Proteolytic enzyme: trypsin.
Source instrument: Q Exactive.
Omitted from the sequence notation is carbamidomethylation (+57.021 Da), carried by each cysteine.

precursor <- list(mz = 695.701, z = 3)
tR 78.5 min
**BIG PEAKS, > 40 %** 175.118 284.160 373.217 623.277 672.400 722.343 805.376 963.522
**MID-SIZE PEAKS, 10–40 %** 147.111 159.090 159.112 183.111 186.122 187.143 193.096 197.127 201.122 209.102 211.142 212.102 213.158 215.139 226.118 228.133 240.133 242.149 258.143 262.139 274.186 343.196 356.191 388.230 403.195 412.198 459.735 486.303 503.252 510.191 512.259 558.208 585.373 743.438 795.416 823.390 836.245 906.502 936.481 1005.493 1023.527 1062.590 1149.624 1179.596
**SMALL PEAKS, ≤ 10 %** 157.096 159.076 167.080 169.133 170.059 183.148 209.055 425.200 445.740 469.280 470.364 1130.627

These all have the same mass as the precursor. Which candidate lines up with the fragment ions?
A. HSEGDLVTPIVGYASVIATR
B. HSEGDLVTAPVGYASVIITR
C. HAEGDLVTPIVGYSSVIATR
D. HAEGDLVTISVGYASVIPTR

Answer: D (HAEGDLVTISVGYASVIPTR). Matched b and y ions: 1 for A, 1 for B, 7 for C and 19 for D.

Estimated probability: 99%
Fragment ions: 157.10 is internal-VG | 159.08 is internal-AS | 175.12 is y1 | 183.11 is internal-VT-H2O | 183.15 is internal-IP-CO | 187.14 is internal-TI-CO | 197.13 is internal-TI-H2O | 201.12 is internal-VT | 209.10 is b2 | 211.14 is internal-IP | 213.16 is internal-LV | 215.14 is internal-TI | 240.13 is internal-ASV-H2O | 258.14 is internal-ASV | 356.19 is y3-NH3 | 373.22 is y3 | 403.20 is b8-H2O 2+ | 412.20 is b8 2+ | 459.74 is b9-H2O 2+ | 469.28 is y4-NH3 | 486.30 is y4 | 503.25 is b10-H2O 2+ | 510.19 is b5 | 512.26 is b10 2+ | 585.37 is y5 | 623.28 is b6 | 672.40 is y6 | 722.34 is b7 | 743.44 is y7 | 805.38 is b8-H2O | 823.39 is b8 | 906.50 is y8 | 936.48 is b9 | 963.52 is y9 | 1005.49 is b10-H2O | 1062.59 is y10 | 1149.62 is y11 | 1179.60 is b12